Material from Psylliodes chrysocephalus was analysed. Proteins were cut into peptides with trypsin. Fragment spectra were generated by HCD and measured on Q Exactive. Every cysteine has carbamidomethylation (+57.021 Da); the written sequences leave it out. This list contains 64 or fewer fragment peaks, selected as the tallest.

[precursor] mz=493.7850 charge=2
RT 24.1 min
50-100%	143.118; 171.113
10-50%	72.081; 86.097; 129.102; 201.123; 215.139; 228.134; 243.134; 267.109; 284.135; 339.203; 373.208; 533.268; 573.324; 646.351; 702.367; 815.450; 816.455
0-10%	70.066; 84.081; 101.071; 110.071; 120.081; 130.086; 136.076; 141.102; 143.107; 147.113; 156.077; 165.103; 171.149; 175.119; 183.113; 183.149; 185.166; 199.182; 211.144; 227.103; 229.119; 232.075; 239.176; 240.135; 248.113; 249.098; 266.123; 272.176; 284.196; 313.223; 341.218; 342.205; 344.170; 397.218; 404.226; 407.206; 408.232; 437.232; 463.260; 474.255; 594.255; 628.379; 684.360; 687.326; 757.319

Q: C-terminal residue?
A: That is arginine (R).

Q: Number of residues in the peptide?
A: The peptide is 9 residues long.

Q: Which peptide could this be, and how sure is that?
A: AVGLIETQR
Estimated probability: 0.90
Close rivals: n/a

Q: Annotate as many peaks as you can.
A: 72.081: imm V, 86.097: imm L/I, 101.071: imm Q, 143.118: a(2), 171.113: b(2), 175.119: y(1), 215.139: internal IE-CO, 228.134: b(3), 243.134: internal IE, 313.223: a(4), 341.218: b(4), 404.226: y(3), 533.268: y(4), 646.351: y(5), 816.455: y(7)
Further peaks fit a co-eluting peptide: AVLEVTPEK/2 at m/z 493.28, with 147.113: y(1), 284.196: b(3), 373.208: y(3), 474.255: y(4), 573.324: y(5), 702.367: y(6), 815.450: y(7)